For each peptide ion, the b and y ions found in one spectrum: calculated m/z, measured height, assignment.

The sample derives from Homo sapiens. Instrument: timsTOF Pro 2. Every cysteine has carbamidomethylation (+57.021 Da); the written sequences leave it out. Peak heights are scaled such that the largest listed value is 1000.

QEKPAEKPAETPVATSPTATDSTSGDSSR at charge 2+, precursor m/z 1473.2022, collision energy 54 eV
(349.1830, 964) y3
(554.2933, 1000) b5
(796.3431, 838) y8
(811.4308, 973) b7
(1012.4178, 667) y10

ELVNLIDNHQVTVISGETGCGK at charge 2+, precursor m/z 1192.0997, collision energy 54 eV
(364.1649, 578) y3
(421.1864, 660) y4
(456.2453, 660) b4
(569.3293, 463) b5
(651.2767, 476) y6
(682.4134, 490) b6
(708.2981, 401) y7
(795.3301, 361) y8
(797.4404, 721) b7
(908.4142, 340) y9
(1007.4826, 701) y10
(1048.5422, 299) b9
(1108.5303, 1000) y11
(1176.6007, 742) b10
(1207.5988, 626) y12
(1275.6692, 673) b11
(1376.7168, 340) b12

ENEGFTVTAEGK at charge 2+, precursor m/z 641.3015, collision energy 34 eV
(404.2140, 728) y4
(705.3777, 1000) y7
(852.4462, 213) y8
(909.4677, 444) y9
(1038.5103, 438) y10

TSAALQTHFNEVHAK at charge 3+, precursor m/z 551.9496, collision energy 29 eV
(355.2088, 344) y3
(444.2453, 656) b5
(662.3439, 1000) y11^2+
(697.8624, 441) y12^2+
(733.3810, 625) y13^2+
(776.8970, 718) y14^2+
(844.4312, 472) y7
(981.4901, 379) y8
(1082.5377, 390) y9
(1210.5963, 395) y10

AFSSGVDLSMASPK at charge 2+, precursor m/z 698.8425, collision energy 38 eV
(331.1976, 903) y3
(450.1983, 526) b5
(533.2752, 1000) y5
(848.4182, 447) y8
(864.4098, 518) b9
(1091.5402, 447) y11
(1178.5721, 421) y12

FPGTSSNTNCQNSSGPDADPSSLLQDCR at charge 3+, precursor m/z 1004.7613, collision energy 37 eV
(450.1765, 688) y3
(691.3046, 272) b7
(804.4033, 416) y6
(809.3623, 1000) y15^2+
(906.3952, 431) b9
(1066.4258, 381) b10
(1075.5200, 540) y9
(1482.5914, 327) b14

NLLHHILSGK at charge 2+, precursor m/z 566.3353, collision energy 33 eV
(291.1663, 684) y3
(341.2183, 903) b3
(404.2504, 826) y4
(478.2773, 478) b4
(517.3344, 522) y5
(615.3362, 510) b5
(654.3933, 516) y6
(728.4202, 942) b6
(791.4523, 652) y7
(841.5043, 1000) b7
(904.5363, 568) y8
(928.5363, 826) b8
(985.5578, 290) b9